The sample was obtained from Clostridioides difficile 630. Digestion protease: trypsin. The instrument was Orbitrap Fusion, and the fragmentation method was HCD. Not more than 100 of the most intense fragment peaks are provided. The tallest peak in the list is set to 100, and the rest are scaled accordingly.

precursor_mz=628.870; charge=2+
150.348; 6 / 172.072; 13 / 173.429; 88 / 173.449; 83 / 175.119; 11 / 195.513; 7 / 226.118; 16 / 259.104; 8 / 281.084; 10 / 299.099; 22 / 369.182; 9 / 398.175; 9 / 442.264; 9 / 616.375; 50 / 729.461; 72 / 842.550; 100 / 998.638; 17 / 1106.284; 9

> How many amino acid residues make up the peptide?
Number of residues: 12.

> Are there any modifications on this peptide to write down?
None.

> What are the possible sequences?
GNSGVILSQIIR
Certainty: 99%
Other contenders: none close

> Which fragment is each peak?
172.072 b2, 175.119 y1, 259.104 b3, 299.099 b4-NH3, 442.264 ILSQ internal, 616.375 y5, 729.461 y6, 842.550 y7, 998.638 y9

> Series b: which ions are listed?
b2 and b3.

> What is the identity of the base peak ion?
At m/z 842.550 the ion is y7, which denotes the last 7 residues (ILSQIIR), charge 1+.

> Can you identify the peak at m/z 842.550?
Ion y7 is the peak at m/z 842.550: the last 7 residues (ILSQIIR), charge 1+.

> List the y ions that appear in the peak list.
y1, y5, y6, y7 and y9.